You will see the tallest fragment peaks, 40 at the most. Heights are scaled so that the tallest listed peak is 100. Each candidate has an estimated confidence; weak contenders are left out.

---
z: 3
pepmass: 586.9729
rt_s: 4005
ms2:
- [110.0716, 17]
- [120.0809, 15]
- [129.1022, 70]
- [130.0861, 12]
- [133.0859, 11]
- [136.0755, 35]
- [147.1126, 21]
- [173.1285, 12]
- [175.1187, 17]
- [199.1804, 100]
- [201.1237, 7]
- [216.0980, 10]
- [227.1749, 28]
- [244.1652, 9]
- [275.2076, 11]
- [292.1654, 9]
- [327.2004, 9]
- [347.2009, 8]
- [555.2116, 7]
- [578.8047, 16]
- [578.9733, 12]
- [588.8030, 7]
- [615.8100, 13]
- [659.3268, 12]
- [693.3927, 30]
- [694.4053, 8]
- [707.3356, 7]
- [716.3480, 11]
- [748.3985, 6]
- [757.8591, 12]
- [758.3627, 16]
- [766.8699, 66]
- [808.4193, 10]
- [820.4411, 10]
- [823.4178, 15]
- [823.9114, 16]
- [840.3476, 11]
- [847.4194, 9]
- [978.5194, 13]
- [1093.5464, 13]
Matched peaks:
* 110.0716 = H immonium
* 129.1022 = y(1)-H2O
* 130.0861 = y(1)-NH3
* 136.0755 = Y immonium
* 147.1126 = y(1)
* 199.1804 = a(2)
* 216.0980 = TN internal
* 227.1749 = b(2)
* 275.2076 = y(2)
* 292.1654 = YK internal
* 347.2009 = y(6) 2+
* 615.8100 = y(11) 2+
* 659.3268 = y(12) 2+
* 693.3927 = y(6)
* 707.3356 = y(13)-H2O 2+
* 716.3480 = y(13) 2+
* 757.8591 = y(14)-H2O 2+
* 758.3627 = y(14)-NH3 2+
* 766.8699 = y(14) 2+
* 808.4193 = y(7)
* 823.4178 = y(15) 2+
* 978.5194 = y(9)
* 1093.5464 = y(10)
Matches:
1. LLTNSHDGLDGPTYKK	99%
Explained intensity: 75% | Bond coverage: 11 of 15 | Protein match: Proteasome activator complex subunit 3 (PSME3, P61289) | Position in protein: 71-86 | Protein's organism: Homo sapiens | Measured neutral mass: 1757.897 Da

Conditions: Taxon: Homo sapiens. Experimental condition: strain: primary erythroid progenitor (CFU-E) cells; material: whole cell lysate; clinical group: healthy donor; treatment: unstimulated, growth factor deprived; method: label-free LC-MS/MS, Q Exactive. Fragment ions were generated by HCD.